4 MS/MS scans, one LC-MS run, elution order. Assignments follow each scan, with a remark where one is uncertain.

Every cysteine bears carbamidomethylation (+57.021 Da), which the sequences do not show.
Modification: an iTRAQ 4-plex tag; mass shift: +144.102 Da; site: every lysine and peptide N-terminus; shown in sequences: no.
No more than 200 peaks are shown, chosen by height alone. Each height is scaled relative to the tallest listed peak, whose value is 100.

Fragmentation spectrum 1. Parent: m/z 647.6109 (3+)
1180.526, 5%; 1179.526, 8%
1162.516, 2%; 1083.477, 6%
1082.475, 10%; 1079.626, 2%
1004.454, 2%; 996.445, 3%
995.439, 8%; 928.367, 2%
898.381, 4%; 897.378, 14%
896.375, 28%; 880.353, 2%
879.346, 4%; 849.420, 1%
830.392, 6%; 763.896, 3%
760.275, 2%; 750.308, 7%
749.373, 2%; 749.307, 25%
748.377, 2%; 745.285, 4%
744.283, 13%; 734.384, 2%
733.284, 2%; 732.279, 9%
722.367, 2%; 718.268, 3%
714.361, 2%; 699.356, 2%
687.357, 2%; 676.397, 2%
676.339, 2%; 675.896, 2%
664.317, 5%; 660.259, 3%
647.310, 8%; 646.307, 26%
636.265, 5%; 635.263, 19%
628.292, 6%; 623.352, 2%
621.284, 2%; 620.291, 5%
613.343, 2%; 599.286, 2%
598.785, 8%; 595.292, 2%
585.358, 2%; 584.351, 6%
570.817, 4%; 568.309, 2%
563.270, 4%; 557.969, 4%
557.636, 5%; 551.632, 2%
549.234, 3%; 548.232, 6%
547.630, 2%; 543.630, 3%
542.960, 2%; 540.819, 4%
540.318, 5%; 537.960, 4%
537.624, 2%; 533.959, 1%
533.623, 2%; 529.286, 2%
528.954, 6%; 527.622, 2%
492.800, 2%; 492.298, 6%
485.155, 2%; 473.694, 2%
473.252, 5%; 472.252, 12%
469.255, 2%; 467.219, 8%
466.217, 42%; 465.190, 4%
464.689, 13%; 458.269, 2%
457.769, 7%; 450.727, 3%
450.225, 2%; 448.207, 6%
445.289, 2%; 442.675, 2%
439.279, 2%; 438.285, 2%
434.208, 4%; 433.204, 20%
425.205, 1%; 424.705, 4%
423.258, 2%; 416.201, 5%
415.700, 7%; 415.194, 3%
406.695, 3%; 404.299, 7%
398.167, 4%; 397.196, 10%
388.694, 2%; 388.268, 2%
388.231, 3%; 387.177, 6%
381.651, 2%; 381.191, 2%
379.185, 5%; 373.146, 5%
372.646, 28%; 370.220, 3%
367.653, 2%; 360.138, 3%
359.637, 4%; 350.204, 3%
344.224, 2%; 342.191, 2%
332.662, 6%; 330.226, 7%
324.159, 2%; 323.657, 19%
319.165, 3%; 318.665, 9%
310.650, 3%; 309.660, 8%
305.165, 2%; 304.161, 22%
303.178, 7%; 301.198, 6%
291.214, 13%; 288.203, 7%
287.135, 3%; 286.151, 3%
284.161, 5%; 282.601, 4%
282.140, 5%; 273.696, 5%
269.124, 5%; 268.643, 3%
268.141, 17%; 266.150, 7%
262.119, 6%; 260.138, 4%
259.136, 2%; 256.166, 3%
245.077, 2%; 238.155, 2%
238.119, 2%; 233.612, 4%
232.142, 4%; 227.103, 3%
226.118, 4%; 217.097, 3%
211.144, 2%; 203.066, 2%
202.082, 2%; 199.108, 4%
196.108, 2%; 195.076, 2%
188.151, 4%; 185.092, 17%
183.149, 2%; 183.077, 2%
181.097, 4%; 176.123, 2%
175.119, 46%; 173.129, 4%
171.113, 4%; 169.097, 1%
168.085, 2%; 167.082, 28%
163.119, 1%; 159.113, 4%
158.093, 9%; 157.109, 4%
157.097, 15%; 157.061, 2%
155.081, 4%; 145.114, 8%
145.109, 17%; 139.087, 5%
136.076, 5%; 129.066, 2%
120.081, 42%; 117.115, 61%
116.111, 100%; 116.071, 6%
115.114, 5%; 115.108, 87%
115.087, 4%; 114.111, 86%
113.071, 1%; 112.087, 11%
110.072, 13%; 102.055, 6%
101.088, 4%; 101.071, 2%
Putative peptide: DHS(ph)PTPSVFNSDEER
Posterior probability: 99%
Peak labels: y1 = 175.119 | y2 = 304.161 | y3 = 433.204 | y4 = 548.232 | y5 = 635.263 | y6 = 749.307 | y7 = 896.375 | y8 = 995.439 | y9 = 1082.475 | y10 = 1179.526 | b1 = 260.138 | b2 = 397.196 | b3++ = 282.601 | b5++ = 381.651 | b7++ = 473.694 | y1-H2O = 157.109 | y1-NH3 = 158.093 | y2-H2O = 286.151 | y2-NH3 = 287.135 | y3-H2O = 415.194 | y6-NH3 = 732.279 | y7-NH3 = 879.346 | b2-H2O = 379.185 | b3-H3PO4 = 466.217 | b3-H3PO4++ = 233.612 | b4-H3PO4 = 563.270 | b4-H3PO4++ = 282.140 | b5-H3PO4 = 664.317 | b5-H2O = 744.283 | b5-H3PO4++ = 332.662 | b5-H2O++ = 372.646 | b6-H3PO4++ = 381.191 | b7-H2O = 928.367 | b7-H3PO4++ = 424.705 | b7-H2O++ = 464.689 | a1 = 232.142 | PS-CO internal = 157.097 | PS-H2O internal = 167.082 | PT-CO internal = 171.113 | PT-H2O internal = 181.097 | PS internal = 185.092 | PT internal = 199.108 | NS internal = 202.082 | SD internal = 203.066 | DE internal = 245.077 | FN internal = 262.119 | PSV-H2O internal = 266.150 | PSV internal = 284.161 | Imm-E = 102.055 | Imm-H = 110.072 | Imm-R-NH3 = 112.087 | Imm-F = 120.081 | whole tag = 145.109 | reporter = 114.111 | reporter = 115.108 | reporter = 115.114 | reporter = 116.111 | reporter = 117.115 | PS-H2O internal M+1 = 168.085 | y1 M+1 = 176.123 | y2 M+1 = 305.165 | b5-H2O++ M+1 = 373.146 | b7-H3PO4++ M+1 = 425.205 | y3 M+1 = 434.208 | b7-H2O++ M+1 = 465.190 | b3-H3PO4 M+1 = 467.219 | y4 M+1 = 549.234 | y5 M+1 = 636.265 | y6-NH3 M+1 = 733.284 | b5-H2O M+1 = 745.285 | y6 M+1 = 750.308 | y7-NH3 M+1 = 880.353 | y7 M+1 = 897.378 | y7 M+2 = 898.381 | y8 M+1 = 996.445 | y9 M+1 = 1083.477 | y10 M+1 = 1180.526

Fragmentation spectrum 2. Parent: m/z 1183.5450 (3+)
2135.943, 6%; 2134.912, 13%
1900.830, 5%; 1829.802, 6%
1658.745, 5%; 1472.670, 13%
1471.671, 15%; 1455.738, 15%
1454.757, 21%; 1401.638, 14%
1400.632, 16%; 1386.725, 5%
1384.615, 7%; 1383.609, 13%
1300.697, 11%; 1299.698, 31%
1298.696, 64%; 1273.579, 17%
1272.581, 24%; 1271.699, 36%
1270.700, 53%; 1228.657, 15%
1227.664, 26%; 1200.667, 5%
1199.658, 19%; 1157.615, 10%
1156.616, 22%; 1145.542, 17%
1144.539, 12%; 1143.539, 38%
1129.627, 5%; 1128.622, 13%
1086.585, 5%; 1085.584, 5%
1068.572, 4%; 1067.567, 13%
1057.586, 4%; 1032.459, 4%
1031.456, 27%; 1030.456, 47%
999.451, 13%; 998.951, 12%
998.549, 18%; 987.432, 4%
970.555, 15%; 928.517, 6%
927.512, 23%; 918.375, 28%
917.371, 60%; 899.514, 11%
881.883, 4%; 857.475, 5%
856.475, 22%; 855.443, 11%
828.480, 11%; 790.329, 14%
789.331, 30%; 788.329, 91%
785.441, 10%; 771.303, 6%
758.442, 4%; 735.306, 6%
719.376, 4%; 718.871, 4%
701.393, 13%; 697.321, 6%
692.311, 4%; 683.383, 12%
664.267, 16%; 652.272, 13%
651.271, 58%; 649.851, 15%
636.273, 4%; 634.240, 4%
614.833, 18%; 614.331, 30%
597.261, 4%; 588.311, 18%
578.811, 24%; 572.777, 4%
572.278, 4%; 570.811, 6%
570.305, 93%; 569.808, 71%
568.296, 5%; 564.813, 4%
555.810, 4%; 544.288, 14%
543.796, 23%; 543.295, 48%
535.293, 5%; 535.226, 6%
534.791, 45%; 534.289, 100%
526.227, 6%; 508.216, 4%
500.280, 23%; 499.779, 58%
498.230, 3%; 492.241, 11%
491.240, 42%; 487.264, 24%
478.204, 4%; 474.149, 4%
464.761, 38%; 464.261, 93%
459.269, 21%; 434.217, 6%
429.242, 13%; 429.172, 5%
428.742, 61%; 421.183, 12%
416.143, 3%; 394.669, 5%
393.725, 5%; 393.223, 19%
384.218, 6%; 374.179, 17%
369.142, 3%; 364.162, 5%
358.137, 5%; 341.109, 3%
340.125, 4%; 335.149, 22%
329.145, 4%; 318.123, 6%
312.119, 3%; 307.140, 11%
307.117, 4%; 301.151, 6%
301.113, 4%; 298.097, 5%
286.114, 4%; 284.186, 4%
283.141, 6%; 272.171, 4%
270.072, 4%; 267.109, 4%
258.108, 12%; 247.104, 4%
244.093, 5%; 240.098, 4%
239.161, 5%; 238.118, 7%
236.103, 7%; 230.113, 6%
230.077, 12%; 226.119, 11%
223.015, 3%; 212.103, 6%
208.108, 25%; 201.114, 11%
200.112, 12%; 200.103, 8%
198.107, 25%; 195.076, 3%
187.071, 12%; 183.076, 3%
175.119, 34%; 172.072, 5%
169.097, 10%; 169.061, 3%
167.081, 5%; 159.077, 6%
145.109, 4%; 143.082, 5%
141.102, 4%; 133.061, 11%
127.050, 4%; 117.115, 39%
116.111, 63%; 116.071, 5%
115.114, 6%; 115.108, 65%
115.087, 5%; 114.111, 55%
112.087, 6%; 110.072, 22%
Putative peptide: RPAASSAAAASAAASS(ph)PAGGGGEAQELLEHCGVCR
Posterior probability: 90%
Next best: RPAASSAAAASAAAS(ph)SPAGGGGEAQELLEHCGVCR (confidence 10%)
Localization is not certain.
Peak labels for the first candidate: y1 = 175.119 | y2 = 335.149 | y3 = 434.217 | y4 = 491.240 | y5 = 651.271 | y6 = 788.329 | y6++ = 394.669 | y7 = 917.371 | y8 = 1030.456 | y9 = 1143.539 | y9++ = 572.278 | y10 = 1272.581 | y11 = 1400.632 | y12 = 1471.671 | y19++ = 998.951 | b7 = 785.441 | b7++ = 393.223 | b8 = 856.475 | b8++ = 428.742 | b9 = 927.512 | b9++ = 464.261 | b10 = 998.549 | b10++ = 499.779 | b11 = 1085.584 | b11++ = 543.295 | b12 = 1156.616 | b12++ = 578.811 | b13 = 1227.664 | b13++ = 614.331 | b14 = 1298.696 | b14++ = 649.851 | y2-NH3 = 318.123 | y5-NH3 = 634.240 | y6-NH3 = 771.303 | y11-NH3 = 1383.609 | y11-NH3++ = 692.311 | b7-H2O++ = 384.218 | b11-H2O = 1067.567 | b11-H2O++ = 534.289 | b12-H2O++ = 569.808 | b12-NH3++ = 570.305 | b16-H3PO4 = 1454.757 | a8 = 828.480 | a9 = 899.514 | a10 = 970.555 | a11 = 1057.586 | a12 = 1128.622 | a13 = 1199.658 | a14 = 1270.700 | AA-CO internal = 115.087 | PA-CO internal = 141.102 | AA internal = 143.082 | AS internal = 159.077 | GE-H2O internal = 169.061 | PA internal = 169.097 | GGG internal = 172.072 | GE internal = 187.071 | AQ internal = 200.103 | AAS-H2O internal = 212.103 | PAG internal = 226.119 | AAS internal = 230.113 | QE-H2O internal = 240.098 | GGE internal = 244.093 | QE internal = 258.108 | EH internal = 267.109 | PAGG internal = 283.141 | HC internal = 298.097 | GGGE internal = 301.113 | SAAA internal = 301.151 | EAQ internal = 329.145 | Imm-H = 110.072 | Imm-R-NH3 = 112.087 | whole tag = 145.109 | reporter = 114.111 | reporter = 115.108 | reporter = 115.114 | reporter = 116.111 | reporter = 117.115 | b7++ M+1 = 393.725 | b8++ M+1 = 429.242 | b9++ M+1 = 464.761 | y4 M+1 = 492.241 | b10++ M+1 = 500.280 | b11-H2O++ M+1 = 534.791 | b11-H2O++ M+2 = 535.293 | b11++ M+1 = 543.796 | b12-NH3++ M+1 = 570.811 | y9++ M+1 = 572.777 | b13++ M+1 = 614.833 | y5 M+1 = 652.272 | y6 M+1 = 789.331 | y6 M+2 = 790.329 | b8 M+1 = 857.475 | y7 M+1 = 918.375 | b9 M+1 = 928.517 | y19++ M+1 = 999.451 | y8 M+1 = 1031.456 | y8 M+2 = 1032.459 | b11-H2O M+1 = 1068.572 | b11 M+1 = 1086.585 | a12 M+1 = 1129.627 | y9 M+1 = 1144.539 | y9 M+2 = 1145.542 | b12 M+1 = 1157.615 | a13 M+1 = 1200.667 | a14 M+1 = 1271.699 | y10 M+1 = 1273.579 | b14 M+1 = 1299.698 | b14 M+2 = 1300.697 | y11-NH3 M+1 = 1384.615 | y11 M+1 = 1401.638 | y12 M+1 = 1472.670

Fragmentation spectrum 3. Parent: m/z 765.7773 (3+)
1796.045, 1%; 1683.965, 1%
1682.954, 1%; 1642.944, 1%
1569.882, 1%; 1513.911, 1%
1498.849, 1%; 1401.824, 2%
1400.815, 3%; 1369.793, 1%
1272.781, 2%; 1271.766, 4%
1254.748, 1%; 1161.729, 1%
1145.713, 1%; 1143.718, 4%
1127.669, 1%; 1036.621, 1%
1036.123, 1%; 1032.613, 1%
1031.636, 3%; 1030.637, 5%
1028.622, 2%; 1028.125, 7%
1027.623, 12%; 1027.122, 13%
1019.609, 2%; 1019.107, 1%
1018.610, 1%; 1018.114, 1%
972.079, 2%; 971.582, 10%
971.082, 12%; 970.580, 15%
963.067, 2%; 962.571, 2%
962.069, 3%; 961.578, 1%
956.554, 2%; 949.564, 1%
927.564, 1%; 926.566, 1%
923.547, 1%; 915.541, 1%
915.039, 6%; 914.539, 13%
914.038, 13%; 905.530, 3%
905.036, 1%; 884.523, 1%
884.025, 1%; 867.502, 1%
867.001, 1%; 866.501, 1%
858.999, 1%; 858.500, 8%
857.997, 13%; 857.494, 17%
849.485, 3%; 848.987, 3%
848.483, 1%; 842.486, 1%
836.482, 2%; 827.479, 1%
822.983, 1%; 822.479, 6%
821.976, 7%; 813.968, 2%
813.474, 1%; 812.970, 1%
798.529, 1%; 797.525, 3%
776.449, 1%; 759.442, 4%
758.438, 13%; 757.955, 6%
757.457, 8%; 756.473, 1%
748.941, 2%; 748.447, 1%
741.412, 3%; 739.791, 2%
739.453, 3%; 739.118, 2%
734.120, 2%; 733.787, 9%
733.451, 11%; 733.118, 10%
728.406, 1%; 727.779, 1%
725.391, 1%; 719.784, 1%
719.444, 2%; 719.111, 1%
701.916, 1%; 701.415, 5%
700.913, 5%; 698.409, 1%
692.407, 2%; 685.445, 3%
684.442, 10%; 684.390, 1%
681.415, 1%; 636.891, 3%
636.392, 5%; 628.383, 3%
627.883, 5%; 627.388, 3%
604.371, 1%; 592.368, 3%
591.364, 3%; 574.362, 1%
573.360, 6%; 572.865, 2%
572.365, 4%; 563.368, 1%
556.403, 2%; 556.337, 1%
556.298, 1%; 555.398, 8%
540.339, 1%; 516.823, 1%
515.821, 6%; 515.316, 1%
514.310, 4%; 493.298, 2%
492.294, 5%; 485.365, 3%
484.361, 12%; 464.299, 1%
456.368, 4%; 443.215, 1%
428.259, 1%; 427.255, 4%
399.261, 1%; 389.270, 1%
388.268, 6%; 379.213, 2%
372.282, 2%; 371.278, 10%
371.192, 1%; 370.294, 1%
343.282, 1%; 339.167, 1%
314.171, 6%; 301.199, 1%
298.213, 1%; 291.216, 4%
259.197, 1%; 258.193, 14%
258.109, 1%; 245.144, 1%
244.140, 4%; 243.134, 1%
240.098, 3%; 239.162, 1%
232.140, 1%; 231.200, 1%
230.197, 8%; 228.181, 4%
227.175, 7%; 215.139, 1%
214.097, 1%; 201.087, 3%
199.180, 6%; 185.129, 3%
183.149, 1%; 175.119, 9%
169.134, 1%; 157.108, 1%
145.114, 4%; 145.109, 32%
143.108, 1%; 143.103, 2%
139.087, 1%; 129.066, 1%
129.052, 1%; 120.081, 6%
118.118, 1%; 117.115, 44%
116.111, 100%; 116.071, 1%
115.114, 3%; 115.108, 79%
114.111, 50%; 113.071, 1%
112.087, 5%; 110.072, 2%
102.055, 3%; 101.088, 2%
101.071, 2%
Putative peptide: ILLAELEQLKGQGKS(ph)R
Posterior probability: 99%
Peak labels: y1 = 175.119 | b1 = 258.193 | b2 = 371.278 | b3 = 484.361 | b4 = 555.398 | b5 = 684.442 | b6 = 797.525 | b7 = 926.566 | y1-H2O = 157.108 | y2-H3PO4 = 244.140 | y4-H3PO4 = 573.360 | y5-H3PO4 = 701.415 | y6-H3PO4 = 758.438 | y7-H3PO4 = 1030.637 | y7-H3PO4++ = 515.821 | y7-NH3++ = 556.298 | y8-H3PO4 = 1143.718 | y8-H3PO4++ = 572.365 | y9-H3PO4++ = 636.392 | y10-H3PO4 = 1400.815 | y10-H3PO4++ = 700.913 | y11-H3PO4 = 1513.911 | y11-H3PO4++ = 757.457 | y12-H3PO4 = 1642.944 | y12-H3PO4++ = 821.976 | y13-H3PO4++ = 857.494 | y14-H3PO4++ = 914.038 | y15-H3PO4++ = 970.580 | a1 = 230.197 | a2 = 343.282 | a3 = 456.368 | prec-H3PO4+++ = 733.118 | LA internal = 185.129 | LL-CO internal = 199.180 | AE internal = 201.087 | EL-CO internal = 215.139 | LL internal = 227.175 | EQ-H2O internal = 240.098 | EL internal = 243.134 | EQ internal = 258.109 | LLA internal = 298.213 | LAE internal = 314.171 | LEQ internal = 371.192 | LLAE internal = 427.255 | AELE internal = 443.215 | Imm-Q = 101.071 | Imm-E = 102.055 | Imm-R-NH3 = 112.087 | whole tag = 145.109 | reporter = 114.111 | reporter = 115.108 | reporter = 115.114 | reporter = 116.111 | reporter = 117.115 | reporter M+1 = 118.118 | a1 M+1 = 231.200 | y2-H3PO4 M+1 = 245.144 | b1 M+1 = 259.197 | b2 M+1 = 372.282 | LLAE internal M+1 = 428.259 | b3 M+1 = 485.365 | b4 M+1 = 556.403 | y8-H3PO4++ M+1 = 572.865 | y4-H3PO4 M+1 = 574.362 | y9-H3PO4++ M+1 = 636.891 | b5 M+1 = 685.445 | prec-H3PO4+++ M+1 = 733.451 | prec-H3PO4+++ M+2 = 733.787 | prec-H3PO4+++ M+3 = 734.120 | y11-H3PO4++ M+1 = 757.955 | y6-H3PO4 M+1 = 759.442 | b6 M+1 = 798.529 | y12-H3PO4++ M+1 = 822.479 | y12-H3PO4++ M+2 = 822.983 | y13-H3PO4++ M+1 = 857.997 | y13-H3PO4++ M+2 = 858.500 | y13-H3PO4++ M+3 = 858.999 | y14-H3PO4++ M+1 = 914.539 | y14-H3PO4++ M+2 = 915.039 | y14-H3PO4++ M+3 = 915.541 | b7 M+1 = 927.564 | y15-H3PO4++ M+1 = 971.082 | y15-H3PO4++ M+2 = 971.582 | y15-H3PO4++ M+3 = 972.079 | y7-H3PO4 M+1 = 1031.636 | y10-H3PO4 M+1 = 1401.824

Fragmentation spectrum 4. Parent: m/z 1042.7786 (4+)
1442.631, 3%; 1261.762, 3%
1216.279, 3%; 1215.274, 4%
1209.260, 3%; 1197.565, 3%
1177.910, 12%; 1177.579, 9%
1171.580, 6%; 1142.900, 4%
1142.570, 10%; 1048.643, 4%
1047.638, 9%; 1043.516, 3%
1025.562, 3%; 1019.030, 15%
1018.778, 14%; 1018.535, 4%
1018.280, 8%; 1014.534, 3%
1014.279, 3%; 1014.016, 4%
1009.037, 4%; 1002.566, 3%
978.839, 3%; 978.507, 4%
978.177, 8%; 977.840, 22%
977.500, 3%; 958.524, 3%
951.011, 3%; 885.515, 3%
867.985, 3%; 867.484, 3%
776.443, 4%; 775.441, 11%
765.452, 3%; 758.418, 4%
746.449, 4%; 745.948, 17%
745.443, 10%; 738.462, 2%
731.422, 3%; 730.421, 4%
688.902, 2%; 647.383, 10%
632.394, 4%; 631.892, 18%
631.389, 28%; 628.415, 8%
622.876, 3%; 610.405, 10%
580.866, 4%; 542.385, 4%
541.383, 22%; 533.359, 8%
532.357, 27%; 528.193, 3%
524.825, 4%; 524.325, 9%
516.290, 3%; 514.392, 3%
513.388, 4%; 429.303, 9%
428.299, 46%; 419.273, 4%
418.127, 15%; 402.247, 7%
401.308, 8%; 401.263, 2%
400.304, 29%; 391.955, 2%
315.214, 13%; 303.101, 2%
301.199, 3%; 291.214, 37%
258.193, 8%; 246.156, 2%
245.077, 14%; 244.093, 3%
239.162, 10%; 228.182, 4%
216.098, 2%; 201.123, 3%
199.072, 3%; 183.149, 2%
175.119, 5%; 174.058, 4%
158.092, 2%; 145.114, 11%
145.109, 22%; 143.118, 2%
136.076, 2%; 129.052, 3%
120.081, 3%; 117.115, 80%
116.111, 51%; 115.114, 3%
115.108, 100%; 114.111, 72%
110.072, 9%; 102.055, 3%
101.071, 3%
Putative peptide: LGLLSQES(ph)ADGYSHLREAPADEDIDTLKQDLQK
Posterior probability: 75%
Next best: LGLLSQESADGYS(ph)HLREAPADEDIDTLKQDLQK (confidence 25%)
Localization is not certain.
Peak labels for the first candidate: y1 = 291.214 | y2 = 419.273 | y3 = 532.357 | y4 = 647.383 | y5 = 775.441 | y6 = 1047.638 | y6++ = 524.325 | y7++ = 580.866 | y8 = 1261.762 | y8++ = 631.389 | y9++ = 688.902 | y10++ = 745.443 | y12++ = 867.484 | y15++ = 1009.037 | y23+++ = 977.500 | b1 = 258.193 | b2 = 315.214 | b3 = 428.299 | b4 = 541.383 | b5 = 628.415 | b7 = 885.515 | y2-H2O = 401.263 | y2-NH3 = 402.247 | y5-NH3 = 758.418 | y8-NH3++ = 622.876 | b5-H2O = 610.405 | b6-H2O = 738.462 | a3 = 400.304 | a4 = 513.388 | prec-H3PO4++++ = 1018.280 | LS internal = 201.123 | SQ internal = 216.098 | QD internal = 244.093 | DE internal = 245.077 | KQD internal = 516.290 | PADED internal = 528.193 | Imm-Q = 101.071 | Imm-E = 102.055 | Imm-H = 110.072 | Imm-Y = 136.076 | whole tag = 145.109 | reporter = 114.111 | reporter = 115.108 | reporter = 115.114 | reporter = 116.111 | reporter = 117.115 | a3 M+1 = 401.308 | b3 M+1 = 429.303 | a4 M+1 = 514.392 | y6++ M+1 = 524.825 | y3 M+1 = 533.359 | b4 M+1 = 542.385 | y8++ M+1 = 631.892 | y8++ M+2 = 632.394 | y10++ M+1 = 745.948 | y10++ M+2 = 746.449 | y5 M+1 = 776.443 | y12++ M+1 = 867.985 | prec-H3PO4++++ M+1 = 1018.535 | prec-H3PO4++++ M+2 = 1018.778 | prec-H3PO4++++ M+3 = 1019.030 | y6 M+1 = 1048.643

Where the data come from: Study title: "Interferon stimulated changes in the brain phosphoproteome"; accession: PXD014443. The origin of the sample is Mus musculus. Experimental condition: material: primary astrocytes; extract: singly phosphorylated peptides; fraction: 2. Protease used: trypsin. Analysis was carried out on Q Exactive.